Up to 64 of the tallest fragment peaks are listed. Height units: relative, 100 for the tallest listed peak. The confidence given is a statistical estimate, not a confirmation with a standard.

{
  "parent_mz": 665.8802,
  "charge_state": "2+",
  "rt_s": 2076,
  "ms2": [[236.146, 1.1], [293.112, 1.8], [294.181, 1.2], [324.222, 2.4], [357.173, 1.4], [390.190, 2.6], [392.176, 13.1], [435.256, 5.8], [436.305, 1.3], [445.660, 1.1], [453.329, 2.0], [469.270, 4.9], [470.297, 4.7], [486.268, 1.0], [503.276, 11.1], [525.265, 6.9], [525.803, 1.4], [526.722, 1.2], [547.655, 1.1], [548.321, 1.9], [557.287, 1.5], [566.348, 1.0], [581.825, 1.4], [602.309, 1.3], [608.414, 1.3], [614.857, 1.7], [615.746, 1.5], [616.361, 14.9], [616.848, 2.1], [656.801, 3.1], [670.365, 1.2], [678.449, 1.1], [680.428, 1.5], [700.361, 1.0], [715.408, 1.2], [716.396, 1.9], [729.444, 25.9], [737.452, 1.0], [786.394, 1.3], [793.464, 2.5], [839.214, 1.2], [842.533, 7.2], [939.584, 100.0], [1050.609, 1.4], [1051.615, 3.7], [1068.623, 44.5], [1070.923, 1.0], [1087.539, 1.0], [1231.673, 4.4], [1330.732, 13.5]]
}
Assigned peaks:
y4 390.190
y5 +I 503.276
y6 +I 616.361
y7 +L 729.444
y8 +I 842.533
y9 +P 939.584
y9++ 470.297
y10 +E 1068.623
y11 +Y 1231.673
b3 +VYE 392.176
b5 +PI 602.309
b6 +L 715.408
y10-H2O 1050.609
y10-H2O++ 525.803
b10-H2O 1051.615
int YE 293.112
int IGAD 357.173
Peptide matches: {"VYEPILIIGADK": "high, 99%"}
Mods: none
Formula: C63H103N13O18
Monoisotopic mass: 1329.7544 Da
Matched intensity: 77%
Bonds covered: 8 of 11
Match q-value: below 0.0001
Organism: Periconia digitata
Neutral mass: 1329.746 Da
Residues whose order the peaks leave open: G9-K12

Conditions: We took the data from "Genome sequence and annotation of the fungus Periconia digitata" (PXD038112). Species: Periconia digitata. Sample details: strain: Y3 (CNCM I-4278); material: mycelium. The protein sample was treated with trypsin for digestion. Recorded on timsTOF Pro.